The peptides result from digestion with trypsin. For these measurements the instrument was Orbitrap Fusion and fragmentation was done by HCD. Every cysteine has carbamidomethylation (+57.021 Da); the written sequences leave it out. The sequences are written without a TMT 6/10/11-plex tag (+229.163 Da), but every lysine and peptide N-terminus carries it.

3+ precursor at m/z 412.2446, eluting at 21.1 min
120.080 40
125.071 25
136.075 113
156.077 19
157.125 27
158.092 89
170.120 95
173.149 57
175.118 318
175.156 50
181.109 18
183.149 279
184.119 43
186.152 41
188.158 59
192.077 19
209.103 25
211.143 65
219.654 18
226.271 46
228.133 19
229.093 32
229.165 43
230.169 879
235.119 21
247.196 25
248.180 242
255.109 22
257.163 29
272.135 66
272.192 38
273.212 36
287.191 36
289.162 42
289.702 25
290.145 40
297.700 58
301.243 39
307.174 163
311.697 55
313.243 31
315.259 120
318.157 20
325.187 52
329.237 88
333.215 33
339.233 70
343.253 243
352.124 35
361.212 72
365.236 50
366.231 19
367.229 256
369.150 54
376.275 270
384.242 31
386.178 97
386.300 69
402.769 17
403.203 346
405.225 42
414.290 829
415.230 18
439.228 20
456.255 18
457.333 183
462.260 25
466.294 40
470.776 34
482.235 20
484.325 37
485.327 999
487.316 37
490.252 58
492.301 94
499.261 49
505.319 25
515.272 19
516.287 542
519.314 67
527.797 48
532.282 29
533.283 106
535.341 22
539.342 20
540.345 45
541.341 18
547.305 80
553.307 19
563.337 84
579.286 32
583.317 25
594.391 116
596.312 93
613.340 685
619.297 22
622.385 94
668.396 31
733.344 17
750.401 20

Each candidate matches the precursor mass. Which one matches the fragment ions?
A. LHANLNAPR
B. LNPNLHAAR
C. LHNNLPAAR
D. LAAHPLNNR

D, LAAHPLNNR.

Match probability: 99%
Assignments:
b3	485.327
whole tag	230.169
b2	414.290
y5	613.340
y4	516.287
y3	403.203
y1	175.118
int(PL-CO)	183.149
b1	343.253
a3	457.333
y5 2+	307.174
a1	315.259
a4	594.391
y3-NH3	386.178
b4	622.385
y5-NH3	596.312
y1-NH3	158.092
y2-NH3	272.135
int(PL)	211.143
b4 2+	311.697
int(PLN)	325.187
y4-NH3	499.261
y2	289.162
int(NN)	229.093
int(AH)	209.103
int(HP)	235.119
y6	750.401
int(PLNN)	439.228
int(LN)	228.133
int(AH-CO)	181.109